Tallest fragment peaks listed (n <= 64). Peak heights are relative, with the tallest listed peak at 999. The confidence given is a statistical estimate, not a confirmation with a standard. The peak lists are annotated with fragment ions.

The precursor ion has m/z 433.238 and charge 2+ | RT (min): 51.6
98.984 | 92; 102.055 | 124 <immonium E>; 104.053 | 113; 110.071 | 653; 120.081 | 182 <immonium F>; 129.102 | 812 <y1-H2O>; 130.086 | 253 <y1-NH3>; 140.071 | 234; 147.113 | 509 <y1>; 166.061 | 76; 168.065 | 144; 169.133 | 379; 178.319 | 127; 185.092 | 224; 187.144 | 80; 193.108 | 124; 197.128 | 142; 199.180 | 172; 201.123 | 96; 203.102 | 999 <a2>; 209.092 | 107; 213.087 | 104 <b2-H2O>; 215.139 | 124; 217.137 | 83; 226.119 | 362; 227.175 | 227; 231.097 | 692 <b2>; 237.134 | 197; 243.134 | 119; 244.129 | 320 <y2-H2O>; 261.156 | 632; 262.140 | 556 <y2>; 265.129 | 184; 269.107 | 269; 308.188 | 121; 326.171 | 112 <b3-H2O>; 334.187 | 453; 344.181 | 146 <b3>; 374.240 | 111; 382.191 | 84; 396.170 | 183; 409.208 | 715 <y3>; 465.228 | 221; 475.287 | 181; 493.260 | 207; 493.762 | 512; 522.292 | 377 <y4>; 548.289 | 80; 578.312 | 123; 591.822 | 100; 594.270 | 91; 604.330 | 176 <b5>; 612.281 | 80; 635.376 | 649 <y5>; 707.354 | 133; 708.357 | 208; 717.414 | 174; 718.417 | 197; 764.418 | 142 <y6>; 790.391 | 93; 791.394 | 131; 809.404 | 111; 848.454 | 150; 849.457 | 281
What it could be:
- TEILFDK (50%)
- TELLFDK (50%)
Measured neutral mass: 864.461 Da
Probably co-isolated: IPVHMIETINK, 3+, precursor 432.24. Ions: y2 261.156, y3 374.240, y4 475.287, b5 578.312, y6 717.414, y7 848.454

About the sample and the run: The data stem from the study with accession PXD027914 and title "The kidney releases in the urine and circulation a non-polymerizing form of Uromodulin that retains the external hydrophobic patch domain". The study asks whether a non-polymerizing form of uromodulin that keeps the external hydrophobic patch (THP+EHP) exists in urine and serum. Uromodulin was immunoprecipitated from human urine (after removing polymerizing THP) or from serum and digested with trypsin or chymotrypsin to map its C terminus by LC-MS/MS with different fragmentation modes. Digestion protease: trypsin. Peptides were fragmented with HCD.